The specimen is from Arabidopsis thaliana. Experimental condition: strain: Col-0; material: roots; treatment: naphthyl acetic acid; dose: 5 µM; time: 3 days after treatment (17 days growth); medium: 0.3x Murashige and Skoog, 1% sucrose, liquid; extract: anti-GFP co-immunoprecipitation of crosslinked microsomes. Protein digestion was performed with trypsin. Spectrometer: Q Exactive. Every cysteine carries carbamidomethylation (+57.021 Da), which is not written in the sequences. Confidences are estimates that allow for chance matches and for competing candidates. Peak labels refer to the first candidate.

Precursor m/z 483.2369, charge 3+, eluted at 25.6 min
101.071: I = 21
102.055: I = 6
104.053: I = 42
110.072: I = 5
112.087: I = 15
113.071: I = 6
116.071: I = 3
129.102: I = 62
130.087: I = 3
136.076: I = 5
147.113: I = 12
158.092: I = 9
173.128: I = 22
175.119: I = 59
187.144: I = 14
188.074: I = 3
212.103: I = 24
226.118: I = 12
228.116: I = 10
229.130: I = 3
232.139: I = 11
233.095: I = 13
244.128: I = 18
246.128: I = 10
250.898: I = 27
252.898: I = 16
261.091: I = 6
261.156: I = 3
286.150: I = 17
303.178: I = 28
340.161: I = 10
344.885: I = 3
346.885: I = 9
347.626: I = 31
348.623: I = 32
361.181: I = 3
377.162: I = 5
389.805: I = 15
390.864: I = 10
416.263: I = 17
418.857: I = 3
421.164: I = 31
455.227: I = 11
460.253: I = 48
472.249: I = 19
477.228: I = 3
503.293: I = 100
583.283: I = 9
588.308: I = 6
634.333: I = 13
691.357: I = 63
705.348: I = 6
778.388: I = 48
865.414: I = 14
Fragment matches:
101.071: immonium Q
104.053: immonium M
112.087: immonium R-NH3
158.092: y(1)-NH3
175.119: y(1)
212.103: int PN
226.118: b(2)-H2O
228.116: b(4)²⁺
244.128: b(2)
286.150: y(2)-NH3
303.178: y(2)
340.161: int PNQ
416.263: y(3)
455.227: b(4)
477.228: parent-H2O³⁺
503.293: y(4)
583.283: b(5)
634.333: y(5)
691.357: y(6)
778.388: y(7)
865.414: y(8)
Assignment: KDPNQSSGMSIQR, secure
Chemical formula: C57H98N20O22S; Monoisotopic mass: 1446.6885 Da; Matched intensity: 55%; Cleavages seen: 10 of 12; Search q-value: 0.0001; Precursor neutral mass: 1446.689 Da; Order not shown by the fragments: K1-D2, P3-N4